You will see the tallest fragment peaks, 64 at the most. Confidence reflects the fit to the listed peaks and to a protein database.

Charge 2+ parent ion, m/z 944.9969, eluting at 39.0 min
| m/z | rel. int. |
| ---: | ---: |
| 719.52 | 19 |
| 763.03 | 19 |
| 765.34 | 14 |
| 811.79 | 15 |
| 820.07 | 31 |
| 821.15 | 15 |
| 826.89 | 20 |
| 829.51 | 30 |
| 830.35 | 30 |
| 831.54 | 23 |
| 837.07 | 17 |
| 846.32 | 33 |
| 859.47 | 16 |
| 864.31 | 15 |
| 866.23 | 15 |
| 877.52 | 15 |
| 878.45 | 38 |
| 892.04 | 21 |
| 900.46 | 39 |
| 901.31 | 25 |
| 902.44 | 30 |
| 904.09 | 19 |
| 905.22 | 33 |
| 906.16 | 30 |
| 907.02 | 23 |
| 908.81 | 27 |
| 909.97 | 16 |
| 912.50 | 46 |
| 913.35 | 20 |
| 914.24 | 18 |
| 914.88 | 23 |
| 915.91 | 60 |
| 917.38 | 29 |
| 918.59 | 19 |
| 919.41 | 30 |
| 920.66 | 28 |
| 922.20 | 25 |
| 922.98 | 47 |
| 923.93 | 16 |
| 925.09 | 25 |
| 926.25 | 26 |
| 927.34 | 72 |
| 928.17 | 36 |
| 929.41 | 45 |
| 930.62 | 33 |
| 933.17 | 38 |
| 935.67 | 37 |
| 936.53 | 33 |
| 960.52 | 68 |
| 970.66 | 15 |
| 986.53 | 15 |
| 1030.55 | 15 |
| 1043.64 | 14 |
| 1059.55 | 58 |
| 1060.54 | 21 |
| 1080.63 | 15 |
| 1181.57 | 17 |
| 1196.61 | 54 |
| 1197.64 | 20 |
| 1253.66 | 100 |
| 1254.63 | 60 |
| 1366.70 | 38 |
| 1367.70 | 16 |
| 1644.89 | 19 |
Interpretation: YSNSALGHVNSTIKELR [0.99]
Molecular formula: C81H133N25O27
Mass error: -0.5 ppm
Intensity explained: 33%
Bond coverage: 9 of 16
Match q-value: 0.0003
Protein match: Reticulon-4 (Rtn4, Q99P72)
Position in protein: 1061-1077
Order not fixed by the main ion series: Y1-S2, S11-R17
Assigned peaks:
- y13^2, 719.52
- y14^2, 763.03
- y15^2, 820.07
- y7, 846.32
- b9, 929.41
- precursor-H2O^2, 935.67
- y8, 960.52
- y9, 1059.55
- y9 M+1, 1060.54
- y10, 1196.61
- y10 M+1, 1197.64
- y11, 1253.66
- y11 M+1, 1254.63
- y12, 1366.70
- y12 M+1, 1367.70

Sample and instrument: Sampled organism(s): Mus musculus. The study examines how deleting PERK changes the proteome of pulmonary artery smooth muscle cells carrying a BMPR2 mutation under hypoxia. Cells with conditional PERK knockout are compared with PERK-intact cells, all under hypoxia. The sample: material: pulmonary artery smooth muscle cells; genotype: BMPR2 mutant, PERK conditional knockout; treatment: hypoxia. The peptides come from proteins digested with trypsin. MS instrument: Orbitrap Fusion ETD. MS2 resolution: low (0.5 m/z tolerance).